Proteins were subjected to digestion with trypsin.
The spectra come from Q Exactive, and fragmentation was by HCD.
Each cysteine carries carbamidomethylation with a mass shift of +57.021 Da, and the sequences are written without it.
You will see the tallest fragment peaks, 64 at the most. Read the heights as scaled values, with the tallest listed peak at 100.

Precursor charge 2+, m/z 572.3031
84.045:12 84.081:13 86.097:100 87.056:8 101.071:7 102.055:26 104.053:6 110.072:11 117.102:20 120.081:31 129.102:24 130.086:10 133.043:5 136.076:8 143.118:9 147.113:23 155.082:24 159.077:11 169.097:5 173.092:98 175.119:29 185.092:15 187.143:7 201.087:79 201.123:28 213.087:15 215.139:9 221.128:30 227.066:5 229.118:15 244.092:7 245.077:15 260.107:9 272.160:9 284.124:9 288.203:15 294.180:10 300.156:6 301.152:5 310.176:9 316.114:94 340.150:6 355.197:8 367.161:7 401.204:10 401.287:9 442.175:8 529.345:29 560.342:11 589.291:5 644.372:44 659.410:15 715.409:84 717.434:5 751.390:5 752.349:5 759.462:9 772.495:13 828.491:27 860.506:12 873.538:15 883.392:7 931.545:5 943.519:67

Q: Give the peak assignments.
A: [(84.045, "Imm-E-18"), (86.097, "Imm-L/I"), (101.071, "Imm-Q"), (102.055, "Imm-E"), (173.092, "a2"), (175.119, "y1"), (201.087, "b2"), (201.123, "DL-28 internal"), (227.066, "ED-18 internal"), (229.118, "DL internal"), (244.092, "DQ internal"), (245.077, "ED internal"), (288.203, "y2"), (300.156, "DLA internal"), (316.114, "b3"), (401.287, "y3"), (529.345, "y4"), (644.372, "y5"), (715.409, "y6"), (828.491, "y7"), (943.519, "y8")]

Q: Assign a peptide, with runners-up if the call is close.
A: AEDLADQILR - almost certain

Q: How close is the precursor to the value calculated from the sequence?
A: Error -1.3 ppm vs. calculated m/z 572.3039.

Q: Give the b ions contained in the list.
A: b2 and b3.